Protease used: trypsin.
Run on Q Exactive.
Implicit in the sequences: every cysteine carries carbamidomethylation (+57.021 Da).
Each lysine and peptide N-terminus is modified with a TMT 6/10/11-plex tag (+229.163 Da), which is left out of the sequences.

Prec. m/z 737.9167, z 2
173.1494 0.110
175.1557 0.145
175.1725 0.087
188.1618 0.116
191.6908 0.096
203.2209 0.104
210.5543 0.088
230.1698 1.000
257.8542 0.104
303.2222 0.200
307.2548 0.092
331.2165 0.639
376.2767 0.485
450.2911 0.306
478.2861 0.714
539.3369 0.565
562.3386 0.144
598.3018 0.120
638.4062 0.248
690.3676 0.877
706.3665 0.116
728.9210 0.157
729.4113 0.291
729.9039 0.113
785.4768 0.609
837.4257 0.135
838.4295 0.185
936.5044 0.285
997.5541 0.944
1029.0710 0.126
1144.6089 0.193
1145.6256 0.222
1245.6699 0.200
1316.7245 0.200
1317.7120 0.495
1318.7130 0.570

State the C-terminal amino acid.
Lysine, symbol K.

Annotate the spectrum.
y1+ +K = 376.2767 | y2+ +Y = 539.3369 | y3+ +V = 638.4062 | y4+ +F = 785.4768 | y6+ +PD = 997.5541 | y7+ +F = 1144.6089 | b1+ +T = 331.2165 | b2+ +F = 478.2861 | b4+ +PD = 690.3676 | b5+ +F = 837.4257 | b6+ +V = 936.5044 | a1+ = 303.2222 | a2+ = 450.2911 | prec-H2O++ = 728.9210 | prec-NH3++ = 729.4113 | tag ion = 230.1698

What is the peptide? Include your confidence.
TFPDFVYK (confident)

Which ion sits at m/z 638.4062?
The annotation at m/z 638.4062 is y3+, which stands for the last 3 residues (VYK), charge 1+.

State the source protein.
Dihydropyrimidinase-related protein 4 (Dpysl4, O35098), residues 473 to 480.

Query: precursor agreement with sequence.
The mass error is -5.8 ppm, as the calculated m/z is 737.9210.

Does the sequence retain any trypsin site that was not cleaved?
Missed cleavages: none.